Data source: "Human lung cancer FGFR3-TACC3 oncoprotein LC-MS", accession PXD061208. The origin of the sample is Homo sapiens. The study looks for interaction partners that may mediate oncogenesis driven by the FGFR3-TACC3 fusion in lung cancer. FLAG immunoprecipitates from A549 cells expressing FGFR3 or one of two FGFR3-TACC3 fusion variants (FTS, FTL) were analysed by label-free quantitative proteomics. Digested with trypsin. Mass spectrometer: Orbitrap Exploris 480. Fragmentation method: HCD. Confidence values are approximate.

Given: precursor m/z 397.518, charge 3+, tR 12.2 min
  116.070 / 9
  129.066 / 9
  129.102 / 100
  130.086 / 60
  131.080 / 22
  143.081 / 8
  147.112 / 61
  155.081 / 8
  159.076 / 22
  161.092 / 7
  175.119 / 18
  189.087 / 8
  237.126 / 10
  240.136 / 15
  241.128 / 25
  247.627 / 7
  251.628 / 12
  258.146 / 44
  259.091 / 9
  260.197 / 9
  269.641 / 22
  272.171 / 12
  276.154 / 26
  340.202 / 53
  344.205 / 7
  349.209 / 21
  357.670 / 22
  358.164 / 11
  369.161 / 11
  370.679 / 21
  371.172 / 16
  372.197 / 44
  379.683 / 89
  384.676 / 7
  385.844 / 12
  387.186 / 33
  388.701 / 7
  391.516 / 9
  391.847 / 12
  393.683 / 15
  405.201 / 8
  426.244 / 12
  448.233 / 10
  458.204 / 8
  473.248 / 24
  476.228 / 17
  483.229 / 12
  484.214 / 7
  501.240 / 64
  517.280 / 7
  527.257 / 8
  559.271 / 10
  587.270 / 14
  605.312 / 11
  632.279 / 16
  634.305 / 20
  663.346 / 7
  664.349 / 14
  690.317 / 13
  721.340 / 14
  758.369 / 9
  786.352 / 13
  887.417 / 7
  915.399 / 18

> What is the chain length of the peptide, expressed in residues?
It has 10 residues.

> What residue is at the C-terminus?
Residue: lysine (K).

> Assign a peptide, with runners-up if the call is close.
TRNEMT(-h2o)AEEK [good]

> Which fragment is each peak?
129.102 y1-H2O, 501.240 b4, 147.112 y1, 130.086 y1-NH3, 258.146 y2-H2O, 372.197 b3, 387.186 y3-H2O, 276.154 y2, 241.128 b2-NH3, 473.248 a4, 915.399 b8, 476.228 y4, 632.279 b5, 393.683 b7 2+, 786.352 b7, 690.317 y6, 483.229 b4-H2O, 391.847 precursor-NH3 3+, 358.164 b6 2+, 559.271 y5, 259.091 int. EE, 391.516 precursor-H2O 3+, 155.081 int. T(-h2o)A, 458.204 b8 2+, 405.201 y3, 344.205 a3, 484.214 b4-NH3, 384.676 b7-H2O 2+

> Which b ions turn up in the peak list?
b3, b4, b5, b6, b7 and b8.

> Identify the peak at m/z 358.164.
m/z 358.164 = b6 2+; the first 6 residues (TRNEMT), charge 2+.

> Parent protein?
FACT complex subunit SPT16 (SUPT16H, Q9Y5B9), residues 464 to 473.